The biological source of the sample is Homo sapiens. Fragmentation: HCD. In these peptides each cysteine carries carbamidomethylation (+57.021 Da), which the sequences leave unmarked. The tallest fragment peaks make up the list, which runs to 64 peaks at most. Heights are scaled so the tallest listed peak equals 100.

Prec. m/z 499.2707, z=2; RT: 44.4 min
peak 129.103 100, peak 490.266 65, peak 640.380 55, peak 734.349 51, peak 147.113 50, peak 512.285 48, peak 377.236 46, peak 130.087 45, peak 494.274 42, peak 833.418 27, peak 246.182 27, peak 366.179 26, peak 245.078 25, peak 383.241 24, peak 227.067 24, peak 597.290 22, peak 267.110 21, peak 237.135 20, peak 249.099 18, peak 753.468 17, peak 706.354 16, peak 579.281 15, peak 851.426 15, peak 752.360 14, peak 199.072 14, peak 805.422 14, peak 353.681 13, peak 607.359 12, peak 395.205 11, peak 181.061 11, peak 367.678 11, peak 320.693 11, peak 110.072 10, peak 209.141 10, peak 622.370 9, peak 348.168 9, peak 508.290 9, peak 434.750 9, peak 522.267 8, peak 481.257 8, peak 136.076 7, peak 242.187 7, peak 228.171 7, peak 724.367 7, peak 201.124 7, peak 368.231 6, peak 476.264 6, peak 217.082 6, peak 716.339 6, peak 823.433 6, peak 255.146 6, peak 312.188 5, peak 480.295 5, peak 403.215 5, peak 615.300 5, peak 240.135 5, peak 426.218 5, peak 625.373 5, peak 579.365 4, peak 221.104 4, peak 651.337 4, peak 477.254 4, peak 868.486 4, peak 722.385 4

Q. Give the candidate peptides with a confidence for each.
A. EDIKEHVK (firm)

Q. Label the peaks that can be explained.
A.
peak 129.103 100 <y1-H2O>, peak 490.266 65 <p-H2O++>, peak 640.380 55 <y5>, peak 734.349 51 <b6-H2O>, peak 147.113 50 <y1>, peak 512.285 48 <y4>, peak 377.236 46 <y6++>, peak 130.087 45 <y1-NH3>, peak 494.274 42 <y4-H2O>, peak 833.418 27 <b7-H2O>, peak 246.182 27 <y2>, peak 366.179 26 <int(EHV)>, peak 245.078 25 <b2>, peak 383.241 24 <y3>, peak 227.067 24 <b2-H2O>, peak 597.290 22 <b5-H2O>, peak 267.110 21 <int(EH)>, peak 237.135 20 <int(HV)>, peak 249.099 18 <int(EH-H2O)>, peak 753.468 17 <y6>, peak 706.354 16 <?>, peak 579.281 15 <?>, peak 851.426 15 <b7>, peak 752.360 14 <b6>, peak 199.072 14 <?>, peak 805.422 14 <?>, peak 353.681 13 <?>, peak 607.359 12 <?>, peak 395.205 11 <int(KEH)>, peak 181.061 11 <?>, peak 367.678 11 <b6-H2O++>, peak 320.693 11 <y5++>, peak 110.072 10 <immonium H>, peak 209.141 10 <int(HV-CO)>, peak 622.370 9 <y5-H2O>, peak 348.168 9 <int(EHV-H2O)>, peak 508.290 9 <int(IKEH)>, peak 434.750 9 <y7++>, peak 522.267 8 <?>, peak 481.257 8 <?>, peak 136.076 7 <?>, peak 242.187 7 <int(IK)>, peak 228.171 7 <y2-H2O>, peak 724.367 7 <a6>, peak 201.124 7 <?>, peak 368.231 6 <y6-H2O++>, peak 476.264 6 <?>, peak 217.082 6 <a2>, peak 716.339 6 <?>, peak 823.433 6 <a7>, peak 255.146 6 <?>, peak 312.188 5 <?>, peak 480.295 5 <?>, peak 403.215 5 <?>, peak 615.300 5 <b5>, peak 240.135 5 <?>, peak 426.218 5 <b7++>, peak 625.373 5 <?>, peak 579.365 4 <?>, peak 221.104 4 <?>, peak 651.337 4 <?>, peak 477.254 4 <?>, peak 868.486 4 <y7>, peak 722.385 4 <?>

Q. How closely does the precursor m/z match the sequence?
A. Theoretical m/z 499.2693; mass error +2.8 ppm.

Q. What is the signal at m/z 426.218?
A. m/z 426.218 represents b7++, namely the first 7 residues (EDIKEHV), charge 2+.